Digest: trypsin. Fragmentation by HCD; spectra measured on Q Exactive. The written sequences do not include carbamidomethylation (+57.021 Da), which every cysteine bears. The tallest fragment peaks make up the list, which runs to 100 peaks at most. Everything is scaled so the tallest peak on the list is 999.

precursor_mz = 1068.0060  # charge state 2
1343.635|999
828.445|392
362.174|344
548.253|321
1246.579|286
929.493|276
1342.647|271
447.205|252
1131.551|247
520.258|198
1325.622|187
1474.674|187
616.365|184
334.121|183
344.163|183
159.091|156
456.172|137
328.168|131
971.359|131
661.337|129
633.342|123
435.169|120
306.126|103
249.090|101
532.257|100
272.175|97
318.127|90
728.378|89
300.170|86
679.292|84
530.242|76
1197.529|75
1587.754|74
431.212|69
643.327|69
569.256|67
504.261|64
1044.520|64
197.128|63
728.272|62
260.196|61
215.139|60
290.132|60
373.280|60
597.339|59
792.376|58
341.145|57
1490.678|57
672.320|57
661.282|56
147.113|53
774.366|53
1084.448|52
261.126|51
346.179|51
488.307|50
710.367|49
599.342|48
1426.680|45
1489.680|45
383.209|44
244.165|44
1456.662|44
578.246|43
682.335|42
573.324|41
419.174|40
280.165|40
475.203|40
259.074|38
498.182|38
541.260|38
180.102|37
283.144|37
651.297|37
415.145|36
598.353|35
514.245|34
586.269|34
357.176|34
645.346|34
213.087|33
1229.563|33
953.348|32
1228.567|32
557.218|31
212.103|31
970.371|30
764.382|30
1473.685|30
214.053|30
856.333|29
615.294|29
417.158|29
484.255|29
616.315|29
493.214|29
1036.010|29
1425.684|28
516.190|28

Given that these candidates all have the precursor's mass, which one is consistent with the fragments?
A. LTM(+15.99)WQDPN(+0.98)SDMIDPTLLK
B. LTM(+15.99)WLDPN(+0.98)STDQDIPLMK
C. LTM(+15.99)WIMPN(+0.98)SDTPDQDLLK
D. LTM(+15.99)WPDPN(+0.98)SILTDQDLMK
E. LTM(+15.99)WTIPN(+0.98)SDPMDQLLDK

C - LTM(+15.99)WIMPN(+0.98)SDTPDQDLLK. Matched ions (b and y): 7 for A, 7 for B, 19 for C, 6 for D and 7 for E.

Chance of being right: 0.90
Next best: LTMW(+15.99)IMPN(+0.98)SDTPDQDLLK, 0.10
Interpreted peaks, taking the likeliest candidate: y1 147.11 | immonium W 159.09 | b2-H2O 197.13 | PN(+0.98) internal 213.09 | b2 215.14 | TM(+15.99) internal 249.09 | y2 260.20 | WI-CO internal 272.18 | WI internal 300.17 | M(+15.99)W-CO internal 306.13 | M(+15.99)W internal 334.12 | PDQ internal 341.15 | b3-H2O 344.16 | QDL internal 357.18 | b3 362.17 | y3 373.28 | PN(+0.98)SD internal 415.15 | TM(+15.99)W-H2O internal 417.16 | WIM internal 431.21 | TM(+15.99)W internal 435.17 | M(+15.99)WI internal 447.21 | PDQD internal 456.17 | b4-CH4SO 484.26 | y4 488.31 | y9-NH3(2+) 514.25 | PN(+0.98)SDT internal 516.19 | a4 520.26 | b4-H2O 530.24 | b4 548.25 | PDQDL internal 569.26 | M(+15.99)WIM internal 578.25 | b5-CH4SO 597.34 | y5-H2O 598.35 | y5-NH3 599.34 | y5 616.37 | a5 633.34 | b5-H2O 643.33 | b5 661.34 | y12(2+) 672.32 | PDQDLL internal 682.34 | b6-CH4SO 728.38 | a6 764.38 | b6-H2O 774.37 | b6 792.38 | y7 828.45 | y8 929.49 | p-CH4SO(2+) 1036.01 | y9 1044.52 | y10 1131.55 | y11-H2O 1228.57 | y11-H2O iso1 1229.56 | y11 1246.58 | y12-H2O 1325.62 | y12 1343.64 | y13-H2O 1456.66 | y13 1474.67 | y14 1587.75